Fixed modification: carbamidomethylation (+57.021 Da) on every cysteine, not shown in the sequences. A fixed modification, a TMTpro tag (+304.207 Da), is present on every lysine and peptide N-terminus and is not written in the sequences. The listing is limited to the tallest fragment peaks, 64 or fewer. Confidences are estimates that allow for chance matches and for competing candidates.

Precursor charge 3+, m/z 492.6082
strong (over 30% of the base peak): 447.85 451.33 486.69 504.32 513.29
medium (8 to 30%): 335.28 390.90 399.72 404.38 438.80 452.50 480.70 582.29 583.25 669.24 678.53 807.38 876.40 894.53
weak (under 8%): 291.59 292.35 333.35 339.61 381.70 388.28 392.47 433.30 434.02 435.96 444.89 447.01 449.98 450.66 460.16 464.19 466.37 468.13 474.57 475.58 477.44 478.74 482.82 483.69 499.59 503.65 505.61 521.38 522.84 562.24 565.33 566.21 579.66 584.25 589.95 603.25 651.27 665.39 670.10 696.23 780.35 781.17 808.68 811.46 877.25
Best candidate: EMIESMK, 0.99
PTMs: only the fixed ones | Formula: C51[13C]14H112N10[15N]4O19S2 | Error: +0.5 ppm | Share of listed intensity explained: 70% | Bonds covered: 4 of 6 | From protein: NAD(P) transhydrogenase, mitochondrial (Nnt, Q61941) | Species: Mus musculus | Order taken from the database: E1-I3
Assigned peaks:
ion	m/z
y1	451.33
precursor-18^3	486.69
b6-18^2	504.32
b6^2	513.29
b5^2	447.85
b5-18^2	438.80
b4^2	404.38
b3	678.53
y3^2	335.28
y4-18^2	390.90
b5	894.53
b4	807.38
b5-18	876.40
y2	582.29
y4^2	399.72
y1 iso1	452.50
y3	669.24
b5-18 iso1	877.25
y3 iso1	670.10

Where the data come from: Organism(s): Mus musculus. Experimental condition: material: liver; mixed channels: liver from 8 mouse strains (129S1/SvImJ, A/J, C57BL/6J, CAST/EiJ, NOD/ShiLtJ, NZO/HlLtJ, PWK/PhJ, WSB/EiJ). Proteins were digested with trypsin. Recorded with CID fragmentation (instrument: Orbitrap Eclipse). Expect fragment mass errors of up to 0.5 m/z.